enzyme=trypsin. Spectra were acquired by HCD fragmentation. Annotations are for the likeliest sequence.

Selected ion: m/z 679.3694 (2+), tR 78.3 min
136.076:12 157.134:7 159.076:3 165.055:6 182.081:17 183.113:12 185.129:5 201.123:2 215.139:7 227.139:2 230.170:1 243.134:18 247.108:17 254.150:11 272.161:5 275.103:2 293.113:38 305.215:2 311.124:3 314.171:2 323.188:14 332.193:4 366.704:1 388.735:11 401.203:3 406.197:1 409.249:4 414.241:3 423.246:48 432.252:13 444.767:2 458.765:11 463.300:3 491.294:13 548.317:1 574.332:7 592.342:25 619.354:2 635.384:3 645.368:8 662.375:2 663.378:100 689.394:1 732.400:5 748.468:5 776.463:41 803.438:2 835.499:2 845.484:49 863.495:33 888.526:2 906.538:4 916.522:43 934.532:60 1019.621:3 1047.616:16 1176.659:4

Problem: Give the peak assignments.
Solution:
m/z 182.081: y1+ +Y
m/z 311.124: y2+ +E
m/z 491.294: b1+ +(+304.21)-W
m/z 592.342: b2+ +T
m/z 663.378: b3+ +A
m/z 776.463: b4+ +I
m/z 863.495: b5+ +S
m/z 934.532: b6+ +A
m/z 1047.616: b7+ +L
m/z 1176.659: b8+ +E
m/z 293.113: y2-H2O+
m/z 406.197: y3-H2O+
m/z 574.332: b2-H2O+
m/z 645.368: b3-H2O+
m/z 845.484: b5-H2O+
m/z 916.522: b6-H2O+
m/z 463.300: a1+
m/z 635.384: a3+
m/z 748.468: a4+
m/z 835.499: a5+
m/z 906.538: a6+
m/z 1019.621: a7+
m/z 157.134: internal AI-CO
m/z 159.076: internal SA
m/z 183.113: internal IS-H2O
m/z 185.129: internal AI
m/z 201.123: internal IS
m/z 215.139: internal LE-CO
m/z 243.134: internal LE
m/z 254.150: internal AIS-H2O
m/z 272.161: internal AIS
m/z 314.171: internal ALE
m/z 401.203: internal SALE
m/z 136.076: imm(Y)
m/z 305.215: whole tag

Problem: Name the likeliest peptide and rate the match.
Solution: (+304.21)-WTAISALEY (very strong, 99%)